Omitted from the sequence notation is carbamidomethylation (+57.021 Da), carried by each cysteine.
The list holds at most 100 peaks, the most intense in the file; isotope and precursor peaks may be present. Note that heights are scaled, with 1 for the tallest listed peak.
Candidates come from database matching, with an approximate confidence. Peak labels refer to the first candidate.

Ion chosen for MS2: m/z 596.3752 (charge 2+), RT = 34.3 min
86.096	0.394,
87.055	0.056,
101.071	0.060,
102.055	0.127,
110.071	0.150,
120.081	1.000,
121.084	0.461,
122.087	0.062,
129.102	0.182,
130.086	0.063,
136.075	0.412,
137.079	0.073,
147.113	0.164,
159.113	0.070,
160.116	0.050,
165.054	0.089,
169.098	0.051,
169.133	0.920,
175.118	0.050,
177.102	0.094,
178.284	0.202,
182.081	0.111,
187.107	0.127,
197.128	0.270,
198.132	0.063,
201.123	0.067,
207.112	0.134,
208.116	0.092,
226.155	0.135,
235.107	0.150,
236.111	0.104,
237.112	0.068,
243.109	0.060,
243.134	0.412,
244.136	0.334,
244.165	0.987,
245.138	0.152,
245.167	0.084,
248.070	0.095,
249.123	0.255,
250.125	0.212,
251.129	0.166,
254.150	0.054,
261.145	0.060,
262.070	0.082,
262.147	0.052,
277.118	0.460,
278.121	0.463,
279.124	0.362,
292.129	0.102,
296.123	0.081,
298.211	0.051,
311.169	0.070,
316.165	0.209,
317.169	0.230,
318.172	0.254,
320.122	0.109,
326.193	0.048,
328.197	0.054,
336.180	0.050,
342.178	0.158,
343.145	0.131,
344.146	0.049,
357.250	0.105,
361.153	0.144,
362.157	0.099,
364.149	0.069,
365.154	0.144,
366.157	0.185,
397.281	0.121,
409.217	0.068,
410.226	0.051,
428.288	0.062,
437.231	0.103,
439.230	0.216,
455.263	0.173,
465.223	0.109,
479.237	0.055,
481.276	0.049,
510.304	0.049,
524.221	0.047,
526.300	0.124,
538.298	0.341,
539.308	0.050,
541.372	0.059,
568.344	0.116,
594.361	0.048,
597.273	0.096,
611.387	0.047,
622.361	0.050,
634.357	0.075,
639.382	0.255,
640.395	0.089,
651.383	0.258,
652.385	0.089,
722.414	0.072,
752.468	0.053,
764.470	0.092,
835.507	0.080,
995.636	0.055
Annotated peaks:
147.113	y1
244.165	y2
357.250	y3
995.636	y9
197.128	b2
835.507	b8
129.102	y1-18
130.086	y1-17
226.155	y2-18
169.133	a2
86.096	Imm-L/I
102.055	Imm-E
198.132	b2 13C
245.167	y2 13C
Top candidate: VPKGPEVKLPK
Estimated confidence: very likely, 85%
Molecular formula: C56H98N14O14
Monoisotopic mass: 1190.7387 Da
Explained intensity: 23%
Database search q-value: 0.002
Protein match: Periaxin (PRX, Q9BXM0)
Location: 436-446
Residues the ladder does not order: V1-P2, K3-K8

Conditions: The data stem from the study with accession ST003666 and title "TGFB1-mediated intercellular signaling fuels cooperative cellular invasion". Source organism: Homo sapiens. Conditions of this sample: material: conditioned medium; strain: leader subpopulation. The protein sample was treated with trypsin for digestion. Which instrument and fragmentation? Thermo Orbitrap Fusion Lumos Tribrid and HCD.